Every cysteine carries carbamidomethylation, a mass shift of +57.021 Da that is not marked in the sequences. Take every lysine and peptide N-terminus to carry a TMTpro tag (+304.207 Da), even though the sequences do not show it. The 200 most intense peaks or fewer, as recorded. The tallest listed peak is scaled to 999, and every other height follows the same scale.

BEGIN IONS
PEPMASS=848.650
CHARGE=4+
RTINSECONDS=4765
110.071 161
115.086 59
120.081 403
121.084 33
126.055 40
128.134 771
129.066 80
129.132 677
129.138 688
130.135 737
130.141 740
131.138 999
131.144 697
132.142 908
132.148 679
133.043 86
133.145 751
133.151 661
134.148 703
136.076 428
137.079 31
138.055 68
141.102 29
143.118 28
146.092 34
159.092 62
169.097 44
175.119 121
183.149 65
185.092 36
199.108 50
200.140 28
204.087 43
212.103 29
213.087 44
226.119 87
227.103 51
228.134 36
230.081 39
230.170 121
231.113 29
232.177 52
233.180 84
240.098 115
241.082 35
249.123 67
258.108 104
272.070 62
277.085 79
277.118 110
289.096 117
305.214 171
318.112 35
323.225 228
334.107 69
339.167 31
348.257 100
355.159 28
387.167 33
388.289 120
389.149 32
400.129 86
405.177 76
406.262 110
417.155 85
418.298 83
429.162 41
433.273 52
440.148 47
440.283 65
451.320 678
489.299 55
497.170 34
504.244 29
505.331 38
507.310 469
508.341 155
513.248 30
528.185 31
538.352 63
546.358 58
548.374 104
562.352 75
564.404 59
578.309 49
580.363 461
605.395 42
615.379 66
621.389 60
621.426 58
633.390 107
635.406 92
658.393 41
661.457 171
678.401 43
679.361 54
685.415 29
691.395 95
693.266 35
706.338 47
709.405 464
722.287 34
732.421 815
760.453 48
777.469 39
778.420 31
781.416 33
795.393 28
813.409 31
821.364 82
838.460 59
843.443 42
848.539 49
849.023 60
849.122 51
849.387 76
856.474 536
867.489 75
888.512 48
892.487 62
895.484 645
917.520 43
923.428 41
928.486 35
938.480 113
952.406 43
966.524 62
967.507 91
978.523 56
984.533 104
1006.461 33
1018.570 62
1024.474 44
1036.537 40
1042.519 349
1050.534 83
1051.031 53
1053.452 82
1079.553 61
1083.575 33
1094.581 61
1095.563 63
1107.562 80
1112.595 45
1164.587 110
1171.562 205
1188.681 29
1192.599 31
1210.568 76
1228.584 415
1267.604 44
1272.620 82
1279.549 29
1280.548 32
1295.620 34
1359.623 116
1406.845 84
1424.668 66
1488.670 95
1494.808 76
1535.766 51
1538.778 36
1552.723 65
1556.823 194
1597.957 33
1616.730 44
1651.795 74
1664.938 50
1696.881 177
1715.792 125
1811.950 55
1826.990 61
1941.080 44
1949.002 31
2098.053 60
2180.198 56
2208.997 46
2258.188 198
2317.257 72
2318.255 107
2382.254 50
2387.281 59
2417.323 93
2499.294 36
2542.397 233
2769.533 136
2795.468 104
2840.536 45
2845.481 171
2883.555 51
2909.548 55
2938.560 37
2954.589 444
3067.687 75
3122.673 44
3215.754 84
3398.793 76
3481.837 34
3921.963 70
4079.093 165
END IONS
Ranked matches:
1. TTPQYM(ox)EGMEQVFEQCQQFEEK: 99%
Formula: C134[13C]14H225N31[15N]4O49S3
Theoretical neutral mass: 3390.5704 Da
Intensity explained: 68%
Bond coverage: 18 of 21
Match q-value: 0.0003
From protein: Protein kinase C and casein kinase substrate in neurons protein 1 (Pacsin1, Q9Z0W5)
Residues: 216-237
Species: Rattus norvegicus
Order not shown by the fragments: P3-Q4, F13-Q15
Assignments: y_1 (451.320), y_2 (580.363), y_3 (709.405), y_4 (856.474), y_5 (984.533), y_6 (1112.595), y_7 (1272.620), b_1 (406.262), b_2 (507.310), b_4 (732.421), b_5 (895.484), b_6 (1042.519), b_7 (1171.562), b_8 (1228.584), b_9 (1359.623), b_10 (1488.670), b_11 (1616.730), b_12 (1715.792), y_2-H2O (562.352), y_3-H2O (691.395), y_4-H2O (838.460), y_5-H2O (966.524), y_5-NH3 (967.507), y_6-H2O (1094.581), y_6-NH3 (1095.563), b_2-H2O (489.299), b_6-CH4SO (978.523), b_7-CH4SO (1107.562), b_8-CH4SO (1164.587), b_8-H2O (1210.568), b_9-CH4SO (1295.620), b_10-CH4SO (1424.668), b_11-CH4SO (1552.723), b_12-CH4SO (1651.795), a_5 (867.489), TP internal (199.108), QV-CO internal (200.140), PQ internal (226.119), QV internal (228.134), EQ-H2O internal (240.098), FE-CO internal (249.123), EQ internal (258.108), M(ox)E internal (277.085), FE internal (277.118), QC internal (289.096), EGM internal (318.112), M(ox)EG internal (334.107), FEQ-H2O internal (387.167), MEQ internal (389.149), FEQ internal (405.177), QCQ internal (417.155), YM(ox)E internal (440.148), YM(ox)EG internal (497.170), EQVF internal (504.244), PQYM(ox)EG internal (722.287), imm. F (120.081), imm. C(cam) (133.043), imm. Y (136.076), intact tag (305.214), tag reporter (128.134), tag reporter (129.132), tag reporter (129.138), tag reporter (130.135), tag reporter (130.141), tag reporter (131.138), tag reporter (131.144), tag reporter (132.142), tag reporter (132.148), tag reporter (133.145), tag reporter (133.151), tag reporter (134.148), imm. F iso1 (121.084), imm. Y iso1 (137.079)

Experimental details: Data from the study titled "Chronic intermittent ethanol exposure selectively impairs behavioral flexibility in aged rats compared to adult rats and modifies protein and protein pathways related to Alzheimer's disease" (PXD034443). Organism of origin: Rattus norvegicus. Conditions of this sample: material: hippocampus; time: aged (70 weeks old at start); tmt mix: ethanol gavage and water gavage rats; fraction: 17. Peptides were generated by digestion with trypsin. Recorded on Q Exactive HF.